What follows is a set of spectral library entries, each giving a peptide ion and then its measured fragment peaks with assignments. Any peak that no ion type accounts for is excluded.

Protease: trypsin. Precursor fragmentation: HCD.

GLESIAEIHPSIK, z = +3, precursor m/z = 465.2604
129.102 ... 384 [y1-H2O+]; 130.086 ... 172 [y1-NH3+]; 143.118 ... 1000 [a2+]; 147.113 ... 232 [y1+]; 171.113 ... 261 [b2+]; 403.230 ... 258 [y7-H2O++];
444.283 ... 407 [y4+]; 447.756 ... 76 [y8++]; 451.233 ... 64 [internal AEIH]; 563.329 ... 73 [y5-H2O+]; 581.347 ... 136 [y5+]; 694.425 ... 121 [y6+];
894.506 ... 315 [y8+]
Est. probability: 99%